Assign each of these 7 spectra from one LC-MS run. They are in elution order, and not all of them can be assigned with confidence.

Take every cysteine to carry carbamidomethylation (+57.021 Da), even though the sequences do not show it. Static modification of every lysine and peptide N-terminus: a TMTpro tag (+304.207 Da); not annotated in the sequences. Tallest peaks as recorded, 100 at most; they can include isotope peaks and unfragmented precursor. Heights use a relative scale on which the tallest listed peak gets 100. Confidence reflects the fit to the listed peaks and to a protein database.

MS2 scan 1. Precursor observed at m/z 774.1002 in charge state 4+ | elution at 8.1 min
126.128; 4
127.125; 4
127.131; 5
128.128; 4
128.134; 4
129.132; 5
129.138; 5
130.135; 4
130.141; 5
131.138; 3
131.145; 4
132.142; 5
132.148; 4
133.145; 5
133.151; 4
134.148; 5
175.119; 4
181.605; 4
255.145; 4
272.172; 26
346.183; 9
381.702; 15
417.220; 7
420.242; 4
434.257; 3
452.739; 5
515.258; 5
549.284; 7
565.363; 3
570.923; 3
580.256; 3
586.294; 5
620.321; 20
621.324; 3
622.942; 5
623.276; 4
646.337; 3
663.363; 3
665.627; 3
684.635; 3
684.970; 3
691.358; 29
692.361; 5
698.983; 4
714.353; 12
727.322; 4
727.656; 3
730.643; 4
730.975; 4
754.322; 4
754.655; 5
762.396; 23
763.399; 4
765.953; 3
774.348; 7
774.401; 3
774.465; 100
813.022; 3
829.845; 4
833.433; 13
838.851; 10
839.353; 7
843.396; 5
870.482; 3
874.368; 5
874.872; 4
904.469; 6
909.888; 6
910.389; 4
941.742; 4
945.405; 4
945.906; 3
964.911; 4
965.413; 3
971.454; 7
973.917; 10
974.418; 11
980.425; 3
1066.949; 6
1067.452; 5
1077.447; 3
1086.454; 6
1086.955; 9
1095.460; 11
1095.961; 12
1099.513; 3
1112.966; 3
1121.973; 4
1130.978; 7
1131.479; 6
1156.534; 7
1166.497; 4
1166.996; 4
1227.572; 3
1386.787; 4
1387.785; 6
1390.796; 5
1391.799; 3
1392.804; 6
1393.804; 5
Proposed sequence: DEAAAAAGGEGAAAPGEQAGGAGAEGAAGGEPR, carrying a calcium ion in place of two protons (+37.947 Da) at an undetermined site (confidence 90%)
Observed mass: 3092.372 Da
Peak labels: y1 at 175.12 | y2 at 272.17 | y5 at 515.26 | y6 at 586.29 | y8 at 714.35 | y9 at 843.40 | y11 at 971.45 | y13 at 1099.51 | y14 at 1156.53 | y15 at 1227.57 | y19(2+) at 838.85 | y20(2+) at 874.37 | y21(2+) at 909.89 | y22(2+) at 945.41 | y23(2+) at 973.92 | y25(2+) at 1066.95 | y26(2+) at 1095.46 | y27(2+) at 1130.98 | y28(2+) at 1166.50 | b1 at 420.24 | b2 at 549.28 | b3 at 620.32 | b4 at 691.36 | b5 at 762.40 | b6 at 833.43 | b7 at 904.47 | y2-17 at 255.15 | y19-18(2+) at 829.85 | y23-18(2+) at 964.91 | y26-18(2+) at 1086.45 | y26-17(2+) at 1086.96 | y27-18(2+) at 1121.97 | a4 at 663.36 | reporter at 126.13 | reporter at 127.13 | reporter at 127.13 | reporter at 128.13 | reporter at 128.13 | reporter at 129.13 | reporter at 129.14 | reporter at 130.14 | reporter at 130.14 | reporter at 131.14 | reporter at 131.15 | reporter at 132.14 | reporter at 132.15 | reporter at 133.15 | reporter at 133.15 | reporter at 134.15 | b3 M+1 at 621.32 | b4 M+1 at 692.36 | b5 M+1 at 763.40 | y19(2+) M+1 at 839.35 | y20(2+) M+1 at 874.87 | y21(2+) M+1 at 910.39 | y22(2+) M+1 at 945.91 | y23-18(2+) M+1 at 965.41 | y23(2+) M+1 at 974.42 | y25(2+) M+1 at 1067.45 | y26(2+) M+1 at 1095.96 | y27(2+) M+1 at 1131.48 | y28(2+) M+1 at 1167.00

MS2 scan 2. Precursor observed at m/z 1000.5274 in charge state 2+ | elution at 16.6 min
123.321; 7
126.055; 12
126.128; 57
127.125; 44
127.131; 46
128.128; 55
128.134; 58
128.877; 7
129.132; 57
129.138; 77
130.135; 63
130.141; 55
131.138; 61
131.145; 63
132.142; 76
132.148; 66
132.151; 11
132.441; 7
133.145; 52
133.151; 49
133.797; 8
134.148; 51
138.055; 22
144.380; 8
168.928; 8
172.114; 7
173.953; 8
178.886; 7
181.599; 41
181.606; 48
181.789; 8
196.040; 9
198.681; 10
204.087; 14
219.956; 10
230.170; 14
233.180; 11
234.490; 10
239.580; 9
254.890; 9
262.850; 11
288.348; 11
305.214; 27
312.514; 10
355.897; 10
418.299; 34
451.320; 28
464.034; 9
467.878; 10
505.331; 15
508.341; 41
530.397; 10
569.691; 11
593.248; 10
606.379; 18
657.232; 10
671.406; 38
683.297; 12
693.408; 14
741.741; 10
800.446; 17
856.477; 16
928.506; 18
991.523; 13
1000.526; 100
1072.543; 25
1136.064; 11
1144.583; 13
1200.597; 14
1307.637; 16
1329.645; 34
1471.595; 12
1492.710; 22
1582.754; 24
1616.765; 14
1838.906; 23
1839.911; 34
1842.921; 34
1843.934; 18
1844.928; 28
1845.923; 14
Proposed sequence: LSTSYSEQEYGK (confidence 99%)
PTMs: only the fixed ones
Intensity explained: 71%
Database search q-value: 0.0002
Observed mass: 1999.040 Da
Peak labels: y1 at 451.32 | y2 at 508.34 | y3 at 671.41 | y4 at 800.45 | y5 at 928.51 | y7 at 1144.58 | y8 at 1307.64 | y11 at 1582.75 | b1 at 418.30 | b2 at 505.33 | b3 at 606.38 | b4 at 693.41 | b5 at 856.48 | b7 at 1072.54 | b8 at 1200.60 | b9 at 1329.65 | b10 at 1492.71 | prec-18(2+) at 991.52 | prec(2+) at 1000.53 | tag ion at 305.21 | reporter at 126.13 | reporter at 127.13 | reporter at 127.13 | reporter at 128.13 | reporter at 128.13 | reporter at 129.13 | reporter at 129.14 | reporter at 130.14 | reporter at 130.14 | reporter at 131.14 | reporter at 131.15 | reporter at 132.14 | reporter at 132.15 | reporter at 132.15 | reporter at 133.15 | reporter at 133.15 | reporter at 134.15

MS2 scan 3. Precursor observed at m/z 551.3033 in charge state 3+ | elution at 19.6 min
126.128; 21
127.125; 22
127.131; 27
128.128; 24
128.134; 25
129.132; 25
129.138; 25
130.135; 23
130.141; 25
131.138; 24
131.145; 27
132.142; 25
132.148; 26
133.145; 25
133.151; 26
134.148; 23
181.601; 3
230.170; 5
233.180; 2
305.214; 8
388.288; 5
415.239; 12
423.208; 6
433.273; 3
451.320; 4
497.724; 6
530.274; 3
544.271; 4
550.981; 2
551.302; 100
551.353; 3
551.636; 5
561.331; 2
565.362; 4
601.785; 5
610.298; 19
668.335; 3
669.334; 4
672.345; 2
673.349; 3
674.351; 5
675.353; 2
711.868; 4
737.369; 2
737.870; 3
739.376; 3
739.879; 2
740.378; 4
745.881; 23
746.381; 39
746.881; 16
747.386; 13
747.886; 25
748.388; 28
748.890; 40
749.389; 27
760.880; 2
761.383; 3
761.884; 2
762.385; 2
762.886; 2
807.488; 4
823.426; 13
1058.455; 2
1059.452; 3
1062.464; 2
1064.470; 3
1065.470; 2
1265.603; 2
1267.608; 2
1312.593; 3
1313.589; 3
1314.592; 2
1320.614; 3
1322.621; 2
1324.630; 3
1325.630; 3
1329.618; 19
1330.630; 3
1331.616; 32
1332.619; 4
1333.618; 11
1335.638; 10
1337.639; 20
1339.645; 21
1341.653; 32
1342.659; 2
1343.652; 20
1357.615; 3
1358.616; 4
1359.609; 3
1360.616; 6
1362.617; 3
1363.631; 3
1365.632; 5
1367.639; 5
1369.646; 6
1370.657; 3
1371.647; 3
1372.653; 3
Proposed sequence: QQFDLENK with a sodium ion in place of a proton (+21.982 Da); the site is not settled (confidence 30%)
Observed mass: 1650.888 Da
Peak labels: y1 at 451.32 | y2 at 565.36 | y4(2+) at 415.24 | b1 at 433.27 | b2 at 561.33 | b4 at 823.43 | prec(3+) at 551.30 | tag ion at 305.21 | reporter at 126.13 | reporter at 127.13 | reporter at 127.13 | reporter at 128.13 | reporter at 128.13 | reporter at 129.13 | reporter at 129.14 | reporter at 130.14 | reporter at 130.14 | reporter at 131.14 | reporter at 131.15 | reporter at 132.14 | reporter at 132.15 | reporter at 133.15 | reporter at 133.15 | reporter at 134.15 | prec(3+) M+1 at 551.64

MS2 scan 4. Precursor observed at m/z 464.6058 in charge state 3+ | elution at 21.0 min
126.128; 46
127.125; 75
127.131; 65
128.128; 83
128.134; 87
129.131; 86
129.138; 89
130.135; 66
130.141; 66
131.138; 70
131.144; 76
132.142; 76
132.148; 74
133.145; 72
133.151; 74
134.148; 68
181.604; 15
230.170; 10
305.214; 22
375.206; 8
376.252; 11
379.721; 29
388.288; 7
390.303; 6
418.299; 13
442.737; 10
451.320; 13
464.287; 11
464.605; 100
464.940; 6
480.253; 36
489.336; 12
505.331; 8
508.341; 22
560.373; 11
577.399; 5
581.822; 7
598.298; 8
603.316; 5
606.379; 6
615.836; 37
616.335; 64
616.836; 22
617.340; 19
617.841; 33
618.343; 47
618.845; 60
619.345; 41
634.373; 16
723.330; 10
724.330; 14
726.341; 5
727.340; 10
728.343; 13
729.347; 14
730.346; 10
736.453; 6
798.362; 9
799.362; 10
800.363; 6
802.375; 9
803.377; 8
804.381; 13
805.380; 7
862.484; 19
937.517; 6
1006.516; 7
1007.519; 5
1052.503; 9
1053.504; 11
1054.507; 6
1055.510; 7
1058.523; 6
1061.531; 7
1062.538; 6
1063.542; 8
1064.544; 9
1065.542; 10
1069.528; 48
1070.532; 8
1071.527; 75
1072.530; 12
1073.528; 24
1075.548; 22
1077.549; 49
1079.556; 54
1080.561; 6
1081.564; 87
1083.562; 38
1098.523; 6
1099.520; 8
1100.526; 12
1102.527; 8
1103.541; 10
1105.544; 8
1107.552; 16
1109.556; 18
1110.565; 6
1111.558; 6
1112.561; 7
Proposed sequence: SLEIDGK with a sodium ion in place of a proton (+21.982 Da) (unlocalised) (confidence 35%)
Observed mass: 1390.796 Da
Peak labels: y1 at 451.32 | y2 at 508.34 | y4(2+) at 379.72 | b2 at 505.33 | b3 at 634.37 | a3 at 606.38 | prec(3+) at 464.61 | tag ion at 305.21 | reporter at 126.13 | reporter at 127.13 | reporter at 127.13 | reporter at 128.13 | reporter at 128.13 | reporter at 129.13 | reporter at 129.14 | reporter at 130.14 | reporter at 130.14 | reporter at 131.14 | reporter at 131.14 | reporter at 132.14 | reporter at 132.15 | reporter at 133.15 | reporter at 133.15 | reporter at 134.15 | prec(3+) M+1 at 464.94

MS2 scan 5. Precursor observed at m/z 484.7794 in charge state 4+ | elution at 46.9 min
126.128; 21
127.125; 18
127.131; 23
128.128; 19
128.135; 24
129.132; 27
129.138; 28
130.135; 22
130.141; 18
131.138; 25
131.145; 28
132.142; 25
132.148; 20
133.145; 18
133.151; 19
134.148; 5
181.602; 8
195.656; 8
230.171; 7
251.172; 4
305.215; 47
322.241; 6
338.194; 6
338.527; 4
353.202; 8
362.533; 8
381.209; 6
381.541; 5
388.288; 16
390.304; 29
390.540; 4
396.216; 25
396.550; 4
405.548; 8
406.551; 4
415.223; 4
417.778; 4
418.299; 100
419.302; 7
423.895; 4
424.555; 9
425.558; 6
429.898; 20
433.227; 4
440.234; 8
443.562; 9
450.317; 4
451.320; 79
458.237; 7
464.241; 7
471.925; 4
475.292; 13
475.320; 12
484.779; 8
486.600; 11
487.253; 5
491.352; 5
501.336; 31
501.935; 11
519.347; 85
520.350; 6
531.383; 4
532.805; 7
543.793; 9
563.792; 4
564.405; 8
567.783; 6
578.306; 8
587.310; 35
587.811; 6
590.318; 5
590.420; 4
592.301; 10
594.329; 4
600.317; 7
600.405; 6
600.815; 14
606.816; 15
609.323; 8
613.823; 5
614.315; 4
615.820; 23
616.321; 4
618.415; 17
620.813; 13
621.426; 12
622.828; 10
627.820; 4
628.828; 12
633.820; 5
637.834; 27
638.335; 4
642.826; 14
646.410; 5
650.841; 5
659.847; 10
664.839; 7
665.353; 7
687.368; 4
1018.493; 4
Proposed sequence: LTVTSLQETGLK, carrying a calcium ion in place of two protons (+37.947 Da) at an undetermined site (confidence 90%)
Observed mass: 1935.088 Da
Peak labels: y1 at 451.32 | y2 at 564.41 | y3 at 621.43 | y8(2+) at 609.32 | y9(2+) at 659.85 | b1 at 418.30 | b2 at 519.35 | b3 at 618.42 | y8-18(2+) at 600.32 | y8-17(2+) at 600.82 | y9-18(2+) at 650.84 | b2-18 at 501.34 | b3-18 at 600.41 | a1 at 390.30 | a2 at 491.35 | a3 at 590.42 | prec(4+) at 484.78 | tag ion at 305.22 | reporter at 126.13 | reporter at 127.13 | reporter at 127.13 | reporter at 128.13 | reporter at 128.14 | reporter at 129.13 | reporter at 129.14 | reporter at 130.14 | reporter at 130.14 | reporter at 131.14 | reporter at 131.15 | reporter at 132.14 | reporter at 132.15 | reporter at 133.15 | reporter at 133.15 | reporter at 134.15 | b1 M+1 at 419.30 | b2 M+1 at 520.35

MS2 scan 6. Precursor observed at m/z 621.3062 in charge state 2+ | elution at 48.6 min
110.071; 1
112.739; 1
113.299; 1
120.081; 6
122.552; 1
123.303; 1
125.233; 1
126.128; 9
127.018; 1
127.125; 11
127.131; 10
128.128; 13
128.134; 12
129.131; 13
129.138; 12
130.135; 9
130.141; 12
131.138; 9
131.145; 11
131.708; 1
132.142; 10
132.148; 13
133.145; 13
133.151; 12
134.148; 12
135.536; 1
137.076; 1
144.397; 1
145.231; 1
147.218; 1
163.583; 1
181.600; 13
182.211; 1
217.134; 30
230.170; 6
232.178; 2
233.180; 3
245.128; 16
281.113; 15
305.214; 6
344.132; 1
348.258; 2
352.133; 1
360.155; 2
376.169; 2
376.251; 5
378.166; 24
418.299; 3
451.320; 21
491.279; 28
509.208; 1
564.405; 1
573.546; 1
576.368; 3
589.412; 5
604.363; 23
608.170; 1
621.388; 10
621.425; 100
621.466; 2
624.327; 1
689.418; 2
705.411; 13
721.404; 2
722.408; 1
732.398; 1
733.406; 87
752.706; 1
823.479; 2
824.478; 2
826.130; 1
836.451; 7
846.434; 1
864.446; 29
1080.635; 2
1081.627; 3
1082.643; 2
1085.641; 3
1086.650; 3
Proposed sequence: ADIEMPFD (confidence 99%)
PTMs: only the fixed ones
Intensity explained: 70%
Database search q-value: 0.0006
Observed mass: 1240.598 Da
Peak labels: y2 at 281.11 | y3 at 378.17 | y4 at 509.21 | b1 at 376.25 | b2 at 491.28 | b3 at 604.36 | b4 at 733.41 | b5 at 864.45 | y3-18 at 360.16 | b5-18 at 846.43 | a1 at 348.26 | a3 at 576.37 | a4 at 705.41 | a5 at 836.45 | internal PF-28 at 217.13 | internal PF at 245.13 | internal MPF at 376.17 | Imm-F at 120.08 | tag ion at 305.21 | reporter at 126.13 | reporter at 127.13 | reporter at 127.13 | reporter at 128.13 | reporter at 128.13 | reporter at 129.13 | reporter at 129.14 | reporter at 130.14 | reporter at 130.14 | reporter at 131.14 | reporter at 131.15 | reporter at 132.14 | reporter at 132.15 | reporter at 133.15 | reporter at 133.15 | reporter at 134.15

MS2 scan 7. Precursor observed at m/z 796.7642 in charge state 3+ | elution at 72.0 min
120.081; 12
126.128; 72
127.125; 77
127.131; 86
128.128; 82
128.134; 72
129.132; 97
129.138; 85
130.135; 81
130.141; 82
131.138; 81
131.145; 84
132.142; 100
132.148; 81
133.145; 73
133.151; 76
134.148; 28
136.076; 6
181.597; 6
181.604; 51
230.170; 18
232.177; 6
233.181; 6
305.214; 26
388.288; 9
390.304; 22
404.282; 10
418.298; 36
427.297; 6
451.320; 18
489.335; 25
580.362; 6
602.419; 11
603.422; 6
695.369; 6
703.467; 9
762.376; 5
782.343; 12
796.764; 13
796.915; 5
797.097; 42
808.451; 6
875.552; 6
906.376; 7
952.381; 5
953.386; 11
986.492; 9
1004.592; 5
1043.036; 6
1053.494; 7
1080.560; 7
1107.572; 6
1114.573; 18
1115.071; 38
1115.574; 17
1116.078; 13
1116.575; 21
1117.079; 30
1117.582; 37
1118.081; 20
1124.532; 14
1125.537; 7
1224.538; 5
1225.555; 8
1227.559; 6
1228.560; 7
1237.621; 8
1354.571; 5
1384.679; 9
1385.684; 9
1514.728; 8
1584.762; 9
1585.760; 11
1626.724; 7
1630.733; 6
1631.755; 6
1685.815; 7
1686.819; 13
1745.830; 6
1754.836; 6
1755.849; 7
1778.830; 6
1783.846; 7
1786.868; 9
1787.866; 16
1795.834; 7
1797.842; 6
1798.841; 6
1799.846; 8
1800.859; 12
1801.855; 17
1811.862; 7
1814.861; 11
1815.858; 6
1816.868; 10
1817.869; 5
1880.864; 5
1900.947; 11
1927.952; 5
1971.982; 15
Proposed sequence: LALTTAEFLAYQCEK and a sodium ion in place of a proton (+21.982 Da), position not fixed by the fragments (confidence 90%)
Observed mass: 2387.271 Da
Peak labels: y1 at 451.32 | y3 at 762.38 | y5 at 1053.49 | y6 at 1124.53 | y7 at 1237.62 | y8 at 1384.68 | y10 at 1584.76 | y11 at 1685.82 | y12 at 1786.87 | b1 at 418.30 | b2 at 489.34 | b3 at 602.42 | b4 at 703.47 | b6 at 875.55 | b7 at 1004.59 | a1 at 390.30 | prec(3+) at 796.76 | Imm-F at 120.08 | Imm-Y at 136.08 | tag ion at 305.21 | reporter at 126.13 | reporter at 127.13 | reporter at 127.13 | reporter at 128.13 | reporter at 128.13 | reporter at 129.13 | reporter at 129.14 | reporter at 130.14 | reporter at 130.14 | reporter at 131.14 | reporter at 131.15 | reporter at 132.14 | reporter at 132.15 | reporter at 133.15 | reporter at 133.15 | reporter at 134.15 | b3 M+1 at 603.42 | y6 M+1 at 1125.54 | y8 M+1 at 1385.68 | y10 M+1 at 1585.76 | y11 M+1 at 1686.82 | y12 M+1 at 1787.87

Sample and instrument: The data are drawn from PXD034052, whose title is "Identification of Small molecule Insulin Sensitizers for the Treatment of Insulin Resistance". Material from Mus musculus was analysed. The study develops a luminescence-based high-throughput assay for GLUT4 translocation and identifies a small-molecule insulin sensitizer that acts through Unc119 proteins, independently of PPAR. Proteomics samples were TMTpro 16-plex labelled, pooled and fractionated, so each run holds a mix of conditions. Conditions of this sample: multiplex: pooled TMTpro-16plex channels of mixed experimental conditions. Enzymatic digestion was performed using trypsin. The mass spectrometer used was Orbitrap Eclipse, with HCD as the fragmentation method.